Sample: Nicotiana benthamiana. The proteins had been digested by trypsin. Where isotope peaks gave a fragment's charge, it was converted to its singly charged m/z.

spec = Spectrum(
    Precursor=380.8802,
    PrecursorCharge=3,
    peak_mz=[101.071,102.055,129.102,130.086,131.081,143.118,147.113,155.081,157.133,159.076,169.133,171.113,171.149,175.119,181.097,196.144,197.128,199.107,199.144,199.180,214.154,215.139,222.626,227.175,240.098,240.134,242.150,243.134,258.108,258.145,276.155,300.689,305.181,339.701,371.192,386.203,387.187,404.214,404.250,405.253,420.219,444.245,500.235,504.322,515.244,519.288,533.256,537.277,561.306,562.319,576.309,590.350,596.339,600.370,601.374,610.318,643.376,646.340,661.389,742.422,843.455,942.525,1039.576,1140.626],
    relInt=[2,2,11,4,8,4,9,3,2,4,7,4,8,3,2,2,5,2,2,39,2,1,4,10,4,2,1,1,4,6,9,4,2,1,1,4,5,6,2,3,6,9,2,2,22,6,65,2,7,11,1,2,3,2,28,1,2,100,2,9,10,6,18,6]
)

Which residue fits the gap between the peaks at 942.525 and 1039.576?
The match is proline (P): gap 97.051, residue mass 97.053.

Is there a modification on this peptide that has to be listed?
No modifications to list.

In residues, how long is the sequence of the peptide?
Residues: 11.

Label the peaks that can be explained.
y1 +K	147.113
y2 +E	276.155
y4 +PA	444.245
y4²⁺	222.626
y5²⁺ +A	258.145
y6 +K	643.376
y8 +AE	843.455
y9 +V	942.525
y10 +P	1039.576
b2 +TP	199.107
y1-H2O	129.102
y1-NH3	130.086
b2-H2O	181.097
a2	171.113
parent	1140.626
imm(E)	102.055

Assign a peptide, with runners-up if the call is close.
TPVAEKAPAEK (0.99)

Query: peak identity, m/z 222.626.
Peak m/z 222.626 -> y4²⁺: the last 4 residues (PAEK), charge 2+.

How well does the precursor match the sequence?
The error is +0.1 ppm, given a calculated m/z of 380.8802.